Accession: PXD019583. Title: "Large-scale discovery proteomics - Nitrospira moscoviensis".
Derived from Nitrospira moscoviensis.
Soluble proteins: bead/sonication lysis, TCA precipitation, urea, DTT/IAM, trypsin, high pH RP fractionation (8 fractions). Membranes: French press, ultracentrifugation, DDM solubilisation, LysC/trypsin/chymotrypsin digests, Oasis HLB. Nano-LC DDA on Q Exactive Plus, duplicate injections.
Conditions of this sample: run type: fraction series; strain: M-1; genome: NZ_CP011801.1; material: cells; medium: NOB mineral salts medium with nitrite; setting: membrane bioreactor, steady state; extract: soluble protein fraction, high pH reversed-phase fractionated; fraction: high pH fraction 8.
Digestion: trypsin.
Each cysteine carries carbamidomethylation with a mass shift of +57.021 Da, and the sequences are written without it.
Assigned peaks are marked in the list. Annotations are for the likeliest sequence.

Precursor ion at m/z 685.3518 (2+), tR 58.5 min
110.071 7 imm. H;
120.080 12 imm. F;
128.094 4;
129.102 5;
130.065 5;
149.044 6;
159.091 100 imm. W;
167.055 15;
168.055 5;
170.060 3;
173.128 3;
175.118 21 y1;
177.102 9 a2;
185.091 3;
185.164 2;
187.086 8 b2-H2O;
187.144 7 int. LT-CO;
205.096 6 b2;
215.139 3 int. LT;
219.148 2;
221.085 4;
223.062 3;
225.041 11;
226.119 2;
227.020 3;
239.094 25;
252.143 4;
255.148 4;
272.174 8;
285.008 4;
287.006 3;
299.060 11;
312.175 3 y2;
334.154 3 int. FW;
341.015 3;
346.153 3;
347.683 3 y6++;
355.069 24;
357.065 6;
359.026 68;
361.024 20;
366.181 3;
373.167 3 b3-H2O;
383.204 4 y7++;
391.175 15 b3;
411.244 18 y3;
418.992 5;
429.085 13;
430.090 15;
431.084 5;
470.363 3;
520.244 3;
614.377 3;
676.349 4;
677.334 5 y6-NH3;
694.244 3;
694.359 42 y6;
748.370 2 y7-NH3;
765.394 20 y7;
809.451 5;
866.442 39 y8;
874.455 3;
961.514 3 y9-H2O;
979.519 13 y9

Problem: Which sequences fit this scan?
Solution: GFWLTAPADVHR (99%)

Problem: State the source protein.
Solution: Polymerase nucleotidyl transferase domain-containing protein (NITMOv2_1696, A0A0K2GAX1), residues 202 to 213.

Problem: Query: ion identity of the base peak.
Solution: Ion: imm. W. m/z: 159.091. Corresponds to the immonium ion of tryptophan.

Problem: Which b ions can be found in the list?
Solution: b2 and b3.